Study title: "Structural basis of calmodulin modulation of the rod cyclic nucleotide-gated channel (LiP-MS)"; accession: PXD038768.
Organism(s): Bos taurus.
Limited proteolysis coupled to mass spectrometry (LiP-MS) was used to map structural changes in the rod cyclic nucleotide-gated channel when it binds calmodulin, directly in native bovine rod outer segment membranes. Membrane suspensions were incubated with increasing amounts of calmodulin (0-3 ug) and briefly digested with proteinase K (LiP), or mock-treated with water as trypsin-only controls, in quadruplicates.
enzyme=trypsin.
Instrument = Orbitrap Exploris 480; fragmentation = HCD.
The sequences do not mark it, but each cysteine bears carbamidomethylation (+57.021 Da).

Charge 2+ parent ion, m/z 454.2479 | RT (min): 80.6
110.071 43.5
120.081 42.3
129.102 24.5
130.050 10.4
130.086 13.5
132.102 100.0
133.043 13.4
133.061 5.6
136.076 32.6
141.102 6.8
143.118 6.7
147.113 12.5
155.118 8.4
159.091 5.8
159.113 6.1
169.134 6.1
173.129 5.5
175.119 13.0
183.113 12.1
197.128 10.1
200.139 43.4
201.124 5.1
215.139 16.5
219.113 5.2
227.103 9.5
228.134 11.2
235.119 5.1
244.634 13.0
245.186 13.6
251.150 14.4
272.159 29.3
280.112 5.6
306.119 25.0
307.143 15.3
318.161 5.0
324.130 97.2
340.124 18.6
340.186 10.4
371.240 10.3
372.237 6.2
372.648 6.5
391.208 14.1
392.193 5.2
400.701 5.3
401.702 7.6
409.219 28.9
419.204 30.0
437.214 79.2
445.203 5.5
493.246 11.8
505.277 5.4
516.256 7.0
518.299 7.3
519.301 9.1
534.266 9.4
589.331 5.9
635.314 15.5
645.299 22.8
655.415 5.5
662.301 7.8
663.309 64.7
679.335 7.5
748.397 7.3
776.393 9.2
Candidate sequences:
1) EGHLPEIL [very strong]
Chemical formula: C41H66N10O13
Calculated mass: 906.4811 Da
Intensity explained: 53%
Backbone bonds with an ion: 5 of 7
Organism: Bos taurus
Measured neutral mass: 906.481 Da
Matched peaks:
132.102 → y_1
245.186 → y_2
324.130 → b_3
437.214 → b_4
219.113 → b_4^2+
534.266 → b_5
663.309 → b_6
776.393 → b_7
306.119 → b_3-H2O
419.204 → b_4-H2O
516.256 → b_5-H2O
645.299 → b_6-H2O
409.219 → a_4
635.314 → a_6
748.397 → a_7
227.103 → int. PE
251.150 → int. HL
340.186 → int. LPE
110.071 → imm. H